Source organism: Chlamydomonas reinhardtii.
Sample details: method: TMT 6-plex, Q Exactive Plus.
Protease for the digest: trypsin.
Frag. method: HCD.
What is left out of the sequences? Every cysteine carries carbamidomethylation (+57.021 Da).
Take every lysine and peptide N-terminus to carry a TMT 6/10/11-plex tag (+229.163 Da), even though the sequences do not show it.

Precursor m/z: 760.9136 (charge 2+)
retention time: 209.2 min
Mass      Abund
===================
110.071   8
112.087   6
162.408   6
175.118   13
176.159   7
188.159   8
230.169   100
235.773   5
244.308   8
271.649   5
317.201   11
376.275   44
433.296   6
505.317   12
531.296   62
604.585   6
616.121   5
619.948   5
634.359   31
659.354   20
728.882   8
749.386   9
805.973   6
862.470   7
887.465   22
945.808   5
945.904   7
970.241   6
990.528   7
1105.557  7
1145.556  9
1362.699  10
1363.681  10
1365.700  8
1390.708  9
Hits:
* SVDQLDEEK, high
Mods: only the fixed ones
Molecular formula: C59[13C]8H111N13[15N]2O24
Mass error: -0.6 ppm
Share of listed intensity explained: 68%
Protein match: ABC transporter domain-containing protein (CHLRE_11g467781v5, A0A2K3D802)
Protein positions: 452-460
Specificity: one end was not made by the enzyme
Residues whose order the peaks leave open: none
Ion assignments: 376.275 is y1 +K; 505.317 is y2 +E; 634.359 is y3 +E; 749.386 is y4 +D; 862.470 is y5 +L; 990.528 is y6 +Q; 1105.557 is y7 +D; 317.201 is b1 +S; 531.296 is b3 +VD; 659.354 is b4 +Q; 887.465 is b6 +LD; 1145.556 is b8 +EE; 230.169 is whole tag